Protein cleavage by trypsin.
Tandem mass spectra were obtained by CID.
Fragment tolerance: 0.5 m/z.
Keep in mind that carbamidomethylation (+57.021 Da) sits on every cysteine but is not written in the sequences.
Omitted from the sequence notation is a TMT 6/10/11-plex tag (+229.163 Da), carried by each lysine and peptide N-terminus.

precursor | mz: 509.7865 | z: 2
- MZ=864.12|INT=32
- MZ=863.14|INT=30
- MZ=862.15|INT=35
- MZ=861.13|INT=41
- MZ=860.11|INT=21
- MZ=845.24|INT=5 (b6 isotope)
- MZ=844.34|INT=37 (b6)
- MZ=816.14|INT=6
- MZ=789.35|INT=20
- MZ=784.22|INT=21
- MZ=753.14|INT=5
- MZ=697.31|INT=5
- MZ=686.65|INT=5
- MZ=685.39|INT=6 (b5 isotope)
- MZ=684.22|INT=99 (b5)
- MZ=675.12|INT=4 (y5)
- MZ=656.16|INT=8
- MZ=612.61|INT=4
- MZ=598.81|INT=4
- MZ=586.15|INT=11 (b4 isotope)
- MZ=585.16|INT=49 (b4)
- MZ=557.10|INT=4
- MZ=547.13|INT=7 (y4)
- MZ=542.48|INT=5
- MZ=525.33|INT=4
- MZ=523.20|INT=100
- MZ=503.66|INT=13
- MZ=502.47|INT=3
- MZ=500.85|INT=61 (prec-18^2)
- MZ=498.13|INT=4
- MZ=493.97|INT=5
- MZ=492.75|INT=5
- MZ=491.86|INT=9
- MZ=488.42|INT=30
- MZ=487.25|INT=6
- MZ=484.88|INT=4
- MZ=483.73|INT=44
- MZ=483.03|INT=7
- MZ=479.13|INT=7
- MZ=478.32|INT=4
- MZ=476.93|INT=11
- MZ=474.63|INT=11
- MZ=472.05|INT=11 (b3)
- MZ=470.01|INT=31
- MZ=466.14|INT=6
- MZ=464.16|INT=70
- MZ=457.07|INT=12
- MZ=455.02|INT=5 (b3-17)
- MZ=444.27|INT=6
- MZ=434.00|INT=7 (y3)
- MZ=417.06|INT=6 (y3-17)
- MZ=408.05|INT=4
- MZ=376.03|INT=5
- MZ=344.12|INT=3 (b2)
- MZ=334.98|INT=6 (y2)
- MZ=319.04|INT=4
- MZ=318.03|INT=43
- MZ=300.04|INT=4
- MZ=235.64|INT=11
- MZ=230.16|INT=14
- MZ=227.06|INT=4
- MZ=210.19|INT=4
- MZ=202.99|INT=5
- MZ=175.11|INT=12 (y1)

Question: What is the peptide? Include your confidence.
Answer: GGQLVCR 95%